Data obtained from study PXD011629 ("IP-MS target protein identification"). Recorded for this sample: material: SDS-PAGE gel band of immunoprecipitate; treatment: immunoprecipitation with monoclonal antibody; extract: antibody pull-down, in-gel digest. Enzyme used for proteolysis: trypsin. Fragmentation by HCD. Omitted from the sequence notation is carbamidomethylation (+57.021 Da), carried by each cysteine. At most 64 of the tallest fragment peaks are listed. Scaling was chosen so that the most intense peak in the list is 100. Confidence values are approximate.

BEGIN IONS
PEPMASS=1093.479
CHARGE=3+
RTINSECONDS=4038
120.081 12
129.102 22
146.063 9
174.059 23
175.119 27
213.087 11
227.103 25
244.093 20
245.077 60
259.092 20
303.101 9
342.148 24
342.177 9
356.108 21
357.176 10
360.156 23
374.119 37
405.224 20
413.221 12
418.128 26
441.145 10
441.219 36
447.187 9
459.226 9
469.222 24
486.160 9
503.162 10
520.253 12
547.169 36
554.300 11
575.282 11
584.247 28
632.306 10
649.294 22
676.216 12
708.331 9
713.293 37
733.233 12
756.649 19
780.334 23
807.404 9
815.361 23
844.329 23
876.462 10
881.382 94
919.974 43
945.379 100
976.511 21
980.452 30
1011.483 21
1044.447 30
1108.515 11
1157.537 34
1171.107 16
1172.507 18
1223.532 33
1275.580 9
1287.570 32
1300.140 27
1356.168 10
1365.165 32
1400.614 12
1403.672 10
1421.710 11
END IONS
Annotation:
120.081,F immonium
146.063,a1+
174.059,b1+
175.119,y1+
303.101,b2+
356.108,internal EDE-H2O
357.176,internal LDQ
360.156,internal PDF
374.119,internal EDE
405.224,y3-CH4SO+
418.128,b3+
447.187,internal GPEY
459.226,internal PDFV
469.222,y3+
503.162,internal EDEE
520.253,y4-CH4SO+
547.169,b4+
575.282,internal PEYGK
584.247,y4+
649.294,y5-CH4SO+
676.216,b5+
713.293,y5+
733.233,b6+
780.334,y6-CH4SO+
844.329,y6+
881.382,y7-CH4SO+
945.379,y7+
980.452,y8-CH4SO+
1044.447,y8+
1108.515,y9-CH4SO+
1172.507,y9+
1223.532,y10-CH4SO+
1400.614,y11+
Best candidate: [+42.0106]-MEDEEGPEYGKPDFVLLDQVTMEDFM[+15.9949]R, probability 0.99
PTMs: acetylation on the N-terminus and oxidation on M26; Bond coverage: 15 of 26; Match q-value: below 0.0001; Measured neutral mass: 3277.415 Da; Order taken from the database: P7-L16, L17-D18, F25-M26